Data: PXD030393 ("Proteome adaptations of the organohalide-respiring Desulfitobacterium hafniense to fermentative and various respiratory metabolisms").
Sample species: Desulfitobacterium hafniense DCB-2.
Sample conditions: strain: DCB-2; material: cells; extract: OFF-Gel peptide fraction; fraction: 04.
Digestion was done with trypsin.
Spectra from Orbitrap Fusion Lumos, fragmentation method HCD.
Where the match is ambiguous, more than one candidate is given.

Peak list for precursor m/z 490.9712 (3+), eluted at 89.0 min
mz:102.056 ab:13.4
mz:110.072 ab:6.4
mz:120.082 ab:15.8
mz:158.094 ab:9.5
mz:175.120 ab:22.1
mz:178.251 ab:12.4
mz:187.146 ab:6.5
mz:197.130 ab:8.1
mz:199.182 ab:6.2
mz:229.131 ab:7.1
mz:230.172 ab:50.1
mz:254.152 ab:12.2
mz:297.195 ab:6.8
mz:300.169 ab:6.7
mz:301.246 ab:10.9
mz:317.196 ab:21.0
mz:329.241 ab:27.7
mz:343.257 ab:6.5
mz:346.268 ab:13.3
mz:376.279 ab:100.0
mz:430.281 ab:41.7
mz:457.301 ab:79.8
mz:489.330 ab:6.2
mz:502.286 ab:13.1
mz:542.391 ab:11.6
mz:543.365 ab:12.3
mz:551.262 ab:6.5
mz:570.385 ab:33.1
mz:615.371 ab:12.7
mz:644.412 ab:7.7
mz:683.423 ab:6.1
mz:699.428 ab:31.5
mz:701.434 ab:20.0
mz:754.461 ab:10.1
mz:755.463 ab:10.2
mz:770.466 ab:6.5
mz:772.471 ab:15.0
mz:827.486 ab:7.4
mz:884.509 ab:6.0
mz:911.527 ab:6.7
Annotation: 175.12 y1, 317.20 y3, 430.28 y4, 543.37 y5, 644.41 y6, 701.43 y7, 772.47 y8, 329.24 b1, 457.30 b2, 570.39 b3, 699.43 b4, 770.47 b5, 827.49 b6, 158.09 y1-NH3, 229.13 y2-NH3, 300.17 y3-NH3, 683.42 y7-H2O, 754.46 y8-H2O, 301.25 a1, 542.39 a3, 102.06 Imm-E, 230.17 intact tag
Best hit: [+229.1629]-VQIEAGTIIAAR 99%
Modifications: a TMT 6/10/11-plex tag on the N-terminus; Molecular formula: C62[13C]4H116N17[15N]O19; Error: +10.1 ppm; Bond coverage: 10 of 11; Organism: Desulfitobacterium hafniense; Observed mass: 1469.892 Da